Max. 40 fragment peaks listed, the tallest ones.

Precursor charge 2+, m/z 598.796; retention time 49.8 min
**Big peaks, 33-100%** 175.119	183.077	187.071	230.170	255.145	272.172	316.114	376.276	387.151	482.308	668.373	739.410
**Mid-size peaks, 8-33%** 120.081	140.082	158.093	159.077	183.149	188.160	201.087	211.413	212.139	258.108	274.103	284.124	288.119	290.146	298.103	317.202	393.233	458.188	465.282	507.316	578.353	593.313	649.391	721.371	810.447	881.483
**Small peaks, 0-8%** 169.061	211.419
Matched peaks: 175.119 y1+, 272.172 y2+, 482.308 y4+, 668.373 y6+, 739.410 y7+, 810.447 y8+, 881.483 y9+, 201.087 b2+, 316.114 b3+, 387.151 b4+, 458.188 b5+, 158.093 y1-NH3+, 255.145 y2-NH3+, 465.282 y4-NH3+, 183.077 b2-H2O+, 298.103 b3-H2O+, 288.119 a3+, 159.077 int AD-CO, 187.071 int AD, 258.108 int ADA, 284.124 int GEP
Call: (+42.01)-SADAAAGEPLPR, 99%
Modifications: acetylation on the N-terminus
Monoisotopic mass: 1195.5833 Da
Intensity explained: 70%

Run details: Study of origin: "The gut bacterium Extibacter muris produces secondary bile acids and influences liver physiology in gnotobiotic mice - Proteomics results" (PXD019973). The specimen is from Mus musculus. Recorded for this sample: material: liver. The protease used was trypsin. Mass spectrometer used: Q Exactive HF.